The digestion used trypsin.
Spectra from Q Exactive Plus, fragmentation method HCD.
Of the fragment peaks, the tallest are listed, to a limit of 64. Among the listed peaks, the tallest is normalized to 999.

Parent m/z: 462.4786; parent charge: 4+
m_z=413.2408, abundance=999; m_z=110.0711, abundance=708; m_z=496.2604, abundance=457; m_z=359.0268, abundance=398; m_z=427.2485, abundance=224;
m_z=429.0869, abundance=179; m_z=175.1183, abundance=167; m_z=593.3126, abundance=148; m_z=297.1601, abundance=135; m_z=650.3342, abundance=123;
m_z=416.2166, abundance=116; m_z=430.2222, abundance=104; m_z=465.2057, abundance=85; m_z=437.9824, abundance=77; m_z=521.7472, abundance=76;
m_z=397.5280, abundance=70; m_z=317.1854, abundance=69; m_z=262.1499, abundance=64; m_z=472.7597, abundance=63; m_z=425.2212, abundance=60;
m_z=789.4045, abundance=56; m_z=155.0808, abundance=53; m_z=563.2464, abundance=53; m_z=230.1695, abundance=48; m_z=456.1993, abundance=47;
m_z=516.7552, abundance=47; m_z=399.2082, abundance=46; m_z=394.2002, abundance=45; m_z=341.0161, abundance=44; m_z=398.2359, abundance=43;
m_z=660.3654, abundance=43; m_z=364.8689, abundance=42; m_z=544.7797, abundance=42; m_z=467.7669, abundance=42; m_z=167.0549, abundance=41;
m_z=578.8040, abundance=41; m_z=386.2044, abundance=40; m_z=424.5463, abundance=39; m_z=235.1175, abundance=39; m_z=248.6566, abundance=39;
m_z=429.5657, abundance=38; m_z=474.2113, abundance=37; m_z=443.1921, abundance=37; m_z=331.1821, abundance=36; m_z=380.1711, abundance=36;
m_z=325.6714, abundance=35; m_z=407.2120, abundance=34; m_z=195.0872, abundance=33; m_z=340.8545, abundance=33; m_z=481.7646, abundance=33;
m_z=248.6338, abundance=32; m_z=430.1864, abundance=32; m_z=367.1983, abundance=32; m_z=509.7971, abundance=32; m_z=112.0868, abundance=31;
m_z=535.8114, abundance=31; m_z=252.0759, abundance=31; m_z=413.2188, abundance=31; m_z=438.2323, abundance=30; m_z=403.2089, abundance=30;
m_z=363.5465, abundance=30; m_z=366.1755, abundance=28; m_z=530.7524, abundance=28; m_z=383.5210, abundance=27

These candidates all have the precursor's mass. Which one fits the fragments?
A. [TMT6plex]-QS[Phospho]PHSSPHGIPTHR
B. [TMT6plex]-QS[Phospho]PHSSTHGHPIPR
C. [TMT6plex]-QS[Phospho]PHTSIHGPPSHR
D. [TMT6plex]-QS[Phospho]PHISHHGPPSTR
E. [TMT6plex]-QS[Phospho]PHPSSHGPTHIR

[TMT6plex]-QS[Phospho]PHTSIHGPPSHR, labeled C.

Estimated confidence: high
Matched peaks: Imm-H 110.07; Imm-R-NH3 112.09; int GP 155.08; y(1) 175.12; int HG 195.09; intact tag 230.17; int PH 235.12; y(4)^2 248.63; y(5)^2 297.16; y(6)^2 325.67; b(4)-H3PO4^2 331.18; b(4)^2 380.17; y(7)^2 394.20; y(3) 399.21; b(6)-H3PO4^2 425.22; b(2)-H3PO4 427.25; p-H3PO4^4 437.98; p-H3PO4^4 iso1 438.23; b(6)-H2O^2 465.21; b(6)^2 474.21; b(7)-H3PO4^2 481.76; y(4) 496.26; b(7)-H2O^2 521.75; b(7)^2 530.75; y(10)^2 544.78; b(9)-H3PO4^2 578.80; y(5) 593.31; y(6) 650.33